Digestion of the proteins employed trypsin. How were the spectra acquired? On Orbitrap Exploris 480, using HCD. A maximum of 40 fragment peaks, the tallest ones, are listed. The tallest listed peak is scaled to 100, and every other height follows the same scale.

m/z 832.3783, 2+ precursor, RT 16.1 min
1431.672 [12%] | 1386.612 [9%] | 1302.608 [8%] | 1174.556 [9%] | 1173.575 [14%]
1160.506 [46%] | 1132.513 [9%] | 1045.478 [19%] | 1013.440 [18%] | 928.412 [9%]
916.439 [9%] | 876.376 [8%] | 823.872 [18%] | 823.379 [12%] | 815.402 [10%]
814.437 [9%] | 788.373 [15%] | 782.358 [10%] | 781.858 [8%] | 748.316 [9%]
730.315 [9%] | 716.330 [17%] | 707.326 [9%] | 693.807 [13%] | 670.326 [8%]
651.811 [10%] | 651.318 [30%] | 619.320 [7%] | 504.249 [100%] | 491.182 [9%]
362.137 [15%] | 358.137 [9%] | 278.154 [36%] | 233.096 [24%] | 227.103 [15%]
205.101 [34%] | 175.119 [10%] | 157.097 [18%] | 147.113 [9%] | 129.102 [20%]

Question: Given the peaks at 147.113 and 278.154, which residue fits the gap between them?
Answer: With a residue mass of 131.040, methionine (M) matches the gap of 131.041.

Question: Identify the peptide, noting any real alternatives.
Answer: TMEEKEQHFPEMK
Conf.: 0.99

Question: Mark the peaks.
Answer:
ion	m/z
y1-H2O	129.102
y1	147.113
a2	205.101
int(PE)	227.103
b2	233.096
y2	278.154
b3	362.137
b4	491.182
y4	504.249
y5	651.318
y10++	651.811
b11++	693.807
y11-H2O++	707.326
y11++	716.330
b6-H2O	730.315
b6	748.316
y12++	781.858
y12++ 13C	782.358
y6	788.373
prec-H2O++	823.379
prec-NH3++	823.872
b7	876.376
y7	916.439
b8	1013.440
y8	1045.478
a9	1132.513
b9	1160.506
y9	1173.575
y10	1302.608
b11	1386.612
y11	1431.672